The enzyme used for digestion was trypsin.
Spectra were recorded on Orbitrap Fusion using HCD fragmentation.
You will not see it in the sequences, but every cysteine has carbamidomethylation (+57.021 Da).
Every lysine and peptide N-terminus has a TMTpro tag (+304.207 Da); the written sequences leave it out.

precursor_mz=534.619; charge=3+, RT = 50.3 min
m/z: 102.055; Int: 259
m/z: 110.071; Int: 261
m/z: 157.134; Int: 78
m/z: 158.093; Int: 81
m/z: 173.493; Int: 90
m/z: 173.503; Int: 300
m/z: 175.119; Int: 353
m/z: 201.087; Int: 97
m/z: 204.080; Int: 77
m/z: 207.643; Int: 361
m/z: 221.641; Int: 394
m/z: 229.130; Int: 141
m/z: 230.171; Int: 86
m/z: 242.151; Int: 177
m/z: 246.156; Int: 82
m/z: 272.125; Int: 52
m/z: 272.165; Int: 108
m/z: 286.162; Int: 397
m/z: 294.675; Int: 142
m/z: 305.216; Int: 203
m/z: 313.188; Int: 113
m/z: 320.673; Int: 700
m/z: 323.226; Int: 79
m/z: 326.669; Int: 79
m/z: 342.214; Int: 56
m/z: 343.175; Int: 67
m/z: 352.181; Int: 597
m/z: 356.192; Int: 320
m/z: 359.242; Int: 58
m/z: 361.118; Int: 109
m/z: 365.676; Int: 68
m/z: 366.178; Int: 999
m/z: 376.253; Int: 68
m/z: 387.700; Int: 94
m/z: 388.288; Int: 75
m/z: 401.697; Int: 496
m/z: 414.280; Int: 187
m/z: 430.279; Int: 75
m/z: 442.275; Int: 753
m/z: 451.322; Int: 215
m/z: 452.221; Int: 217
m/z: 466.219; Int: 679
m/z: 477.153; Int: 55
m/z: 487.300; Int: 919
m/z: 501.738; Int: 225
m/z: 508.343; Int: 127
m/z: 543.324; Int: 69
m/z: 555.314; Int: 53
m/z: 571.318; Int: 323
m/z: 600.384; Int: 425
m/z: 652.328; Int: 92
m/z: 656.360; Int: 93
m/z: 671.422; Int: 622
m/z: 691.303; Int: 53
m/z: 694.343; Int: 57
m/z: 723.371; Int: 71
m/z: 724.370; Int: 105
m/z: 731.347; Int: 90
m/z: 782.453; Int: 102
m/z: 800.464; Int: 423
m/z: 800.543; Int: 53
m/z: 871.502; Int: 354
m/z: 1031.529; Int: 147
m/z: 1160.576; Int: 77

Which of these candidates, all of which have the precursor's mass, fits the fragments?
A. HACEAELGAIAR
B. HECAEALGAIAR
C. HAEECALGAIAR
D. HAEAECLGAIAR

Option B: HECAEALGAIAR. Matched b and y fragment ions: 12 for A, 20 for B, 12 for C and 10 for D.

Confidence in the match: 99%
Fragment annotation: 366.178 = b3^2+; 487.300 = y5; 442.275 = b1; 466.219 = b5^2+; 671.422 = y7; 401.697 = b4^2+; 600.384 = y6; 800.464 = y8; 286.162 = b2^2+; 221.641 = b1^2+; 871.502 = y9; 175.119 = y1; 571.318 = b2; 110.071 = immonium H; 102.055 = immonium E; 501.738 = b6^2+; 305.216 = tag ion; 414.280 = a1; 242.151 = internal ALG; 1031.529 = y10; 229.130 = y2-NH3; 313.188 = internal ALGA; 361.118 = internal ECA; 782.453 = y8-H2O; 201.087 = internal AE; 731.347 = b3; 246.156 = y2; 158.093 = y1-NH3; 1160.576 = y11; 430.279 = y4; 543.324 = a2; 359.242 = y3; 342.214 = y3-NH3; 272.125 = internal AEA